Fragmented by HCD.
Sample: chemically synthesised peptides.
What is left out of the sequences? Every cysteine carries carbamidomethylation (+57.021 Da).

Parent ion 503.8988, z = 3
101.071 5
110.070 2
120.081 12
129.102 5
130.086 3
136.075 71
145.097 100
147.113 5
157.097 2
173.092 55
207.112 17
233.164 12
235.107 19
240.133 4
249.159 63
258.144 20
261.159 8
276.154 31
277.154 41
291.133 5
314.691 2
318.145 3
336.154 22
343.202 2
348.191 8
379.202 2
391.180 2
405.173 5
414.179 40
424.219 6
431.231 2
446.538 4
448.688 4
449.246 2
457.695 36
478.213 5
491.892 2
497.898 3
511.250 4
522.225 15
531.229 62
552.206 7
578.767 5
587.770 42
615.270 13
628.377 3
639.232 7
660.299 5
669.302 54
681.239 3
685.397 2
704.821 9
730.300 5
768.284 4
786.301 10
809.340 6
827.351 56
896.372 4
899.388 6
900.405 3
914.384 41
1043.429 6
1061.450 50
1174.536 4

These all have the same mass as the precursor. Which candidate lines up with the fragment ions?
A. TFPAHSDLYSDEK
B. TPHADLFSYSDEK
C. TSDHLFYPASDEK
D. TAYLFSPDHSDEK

Choose D, TAYLFSPDHSDEK. In terms of matched b and y ions, the counts are 5 for A, 8 for B, 5 for C and 18 for D.

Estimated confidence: 99%
Fragment ions: 110.07 H immonium; 120.08 F immonium; 129.10 y1-H2O; 130.09 y1-NH3; 136.08 Y immonium; 145.10 a2; 147.11 y1; 173.09 b2; 207.11 AY-CO internal; 233.16 LF-CO internal; 235.11 AY internal; 249.16 YL-CO internal; 258.14 y2-H2O; 261.16 LF internal; 276.15 y2; 277.15 YL internal; 318.15 b3-H2O; 336.15 b3; 348.19 AYL internal; 391.18 y3; 405.17 y7-H2O(2+); 414.18 y7(2+); 424.22 YLF internal; 431.23 b4-H2O; 446.54 y11(3+); 448.69 y8-H2O(2+); 457.70 y8(2+); 478.21 y4; 497.90 p-H2O(3+); 522.23 y9-H2O(2+); 531.23 y9(2+); 552.21 PDHSD internal; 578.77 y10-H2O(2+); 587.77 y10(2+); 615.27 y5; 660.30 y11-H2O(2+); 669.30 y11(2+); 704.82 y12(2+); 730.30 y6; 809.34 y7-H2O; 827.35 y7; 896.37 y8-H2O; 914.38 y8; 1061.45 y9; 1174.54 y10